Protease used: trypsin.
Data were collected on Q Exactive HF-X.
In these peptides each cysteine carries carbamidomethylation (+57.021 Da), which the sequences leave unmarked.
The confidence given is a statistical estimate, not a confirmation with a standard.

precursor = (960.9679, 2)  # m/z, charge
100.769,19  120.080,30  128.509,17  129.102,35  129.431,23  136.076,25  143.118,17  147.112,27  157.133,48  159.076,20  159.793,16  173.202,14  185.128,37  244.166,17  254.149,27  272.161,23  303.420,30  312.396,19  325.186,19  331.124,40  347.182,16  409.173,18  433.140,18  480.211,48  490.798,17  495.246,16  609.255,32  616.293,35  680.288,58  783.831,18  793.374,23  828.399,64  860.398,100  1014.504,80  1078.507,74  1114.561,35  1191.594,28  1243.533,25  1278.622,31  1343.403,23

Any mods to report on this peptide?
Yes, specifically oxidation on M17.

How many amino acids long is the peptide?
19 amino acid residues.

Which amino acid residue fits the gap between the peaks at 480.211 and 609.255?
Measured gap 129.044 versus residue mass 129.043: a match to glutamate (E).

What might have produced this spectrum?
AISAGDQSIGDLIAEAM(ox)DK, 0.99

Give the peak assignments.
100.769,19 [unassigned]  120.080,30 [unassigned]  128.509,17 [unassigned]  129.102,35 [y1-H2O]  129.431,23 [unassigned]  136.076,25 [unassigned]  143.118,17 [unassigned]  147.112,27 [y1]  157.133,48 [a2]  159.076,20 [SA internal]  159.793,16 [unassigned]  173.202,14 [unassigned]  185.128,37 [b2]  244.166,17 [a3]  254.149,27 [b3-H2O]  272.161,23 [b3]  303.420,30 [unassigned]  312.396,19 [unassigned]  325.186,19 [b4-H2O]  331.124,40 [DQS internal]  347.182,16 [unassigned]  409.173,18 [y3]  433.140,18 [unassigned]  480.211,48 [y4]  490.798,17 [unassigned]  495.246,16 [unassigned]  609.255,32 [y5]  616.293,35 [y6-CH4SO]  680.288,58 [y6]  783.831,18 [unassigned]  793.374,23 [y7]  828.399,64 [unassigned]  860.398,100 [y17-NH3^2]  1014.504,80 [y10-CH4SO]  1078.507,74 [y10]  1114.561,35 [unassigned]  1191.594,28 [y11]  1243.533,25 [unassigned]  1278.622,31 [y12]  1343.403,23 [unassigned]

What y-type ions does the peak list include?
y1, y3, y4, y5, y6, y7, y10, y11 and y12.

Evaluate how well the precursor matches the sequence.
Error +3.4 ppm vs. calculated m/z 960.9646.

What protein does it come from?
Chaperonin GroEL 2 (groEL2, P9WPE7, Mycobacterium tuberculosis), residues 148 to 166.